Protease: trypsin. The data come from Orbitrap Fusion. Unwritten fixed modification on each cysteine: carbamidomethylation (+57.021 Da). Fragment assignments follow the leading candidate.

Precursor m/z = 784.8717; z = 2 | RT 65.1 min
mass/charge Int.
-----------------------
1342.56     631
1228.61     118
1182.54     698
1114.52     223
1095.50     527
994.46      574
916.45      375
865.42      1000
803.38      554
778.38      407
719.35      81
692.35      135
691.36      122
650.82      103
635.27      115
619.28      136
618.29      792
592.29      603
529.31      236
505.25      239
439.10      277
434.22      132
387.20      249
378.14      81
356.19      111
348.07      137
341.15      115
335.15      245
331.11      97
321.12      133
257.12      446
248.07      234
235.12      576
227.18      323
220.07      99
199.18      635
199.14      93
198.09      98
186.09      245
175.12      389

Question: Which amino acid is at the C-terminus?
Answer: R, arginine.

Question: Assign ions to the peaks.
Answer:
- 175.12: y1 +R
- 335.15: y2 +C
- 434.22: y3 +V
- 505.25: y4 +A
- 592.29: y5 +S
- 691.36: y6 +V
- 778.38: y7 +S
- 865.42: y8 +S
- 994.46: y9 +E
- 1095.50: y10 +T
- 1182.54: y11 +S
- 1342.56: y12 +C
- 227.18: b2 +LL
- 387.20: b3 +C
- 199.18: a2
- 220.07: int. CS-CO
- 248.07: int. CS

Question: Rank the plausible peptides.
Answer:
1. LLCSTESSVSAVCR: firm, 99%

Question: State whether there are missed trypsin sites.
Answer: There are none.

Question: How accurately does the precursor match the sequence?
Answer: Calculation gives m/z 784.8740, hence an error of -2.9 ppm.

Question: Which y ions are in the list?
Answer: y1, y2, y3, y4, y5, y6, y7, y8, y9, y10, y11 and y12.